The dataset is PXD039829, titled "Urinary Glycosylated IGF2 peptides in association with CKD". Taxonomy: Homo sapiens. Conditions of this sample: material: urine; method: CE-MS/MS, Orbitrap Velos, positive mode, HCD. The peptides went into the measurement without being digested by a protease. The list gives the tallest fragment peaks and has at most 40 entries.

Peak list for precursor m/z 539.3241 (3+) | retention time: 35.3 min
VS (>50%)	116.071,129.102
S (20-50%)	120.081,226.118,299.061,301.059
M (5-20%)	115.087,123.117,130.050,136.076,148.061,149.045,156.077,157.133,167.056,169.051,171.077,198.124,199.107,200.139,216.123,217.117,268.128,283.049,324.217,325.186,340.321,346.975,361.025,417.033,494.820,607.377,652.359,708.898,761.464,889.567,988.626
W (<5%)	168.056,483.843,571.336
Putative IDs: {"LVRYTKKVPQVSTP": "probable"}
Modifications: none
Mass error: +2.9 ppm
Share of listed intensity explained: 27%
Cleavages seen: 6 of 13
Protein: Albumin (ALB, P02768)
Position in protein: 432-445
Protein's organism: Homo sapiens
Measured neutral mass: 1614.950 Da
Residues the ladder does not order: L1-K6, P9-Q10, V11-S12
Ion assignments: 116.071 is y1, 136.076 is imm. Y, 199.107 is y2-H2O, 217.117 is y2, 325.186 is internal VPQ, 494.820 is b8²⁺, 607.377 is b10²⁺, 761.464 is b6, 889.567 is b7, 988.626 is b8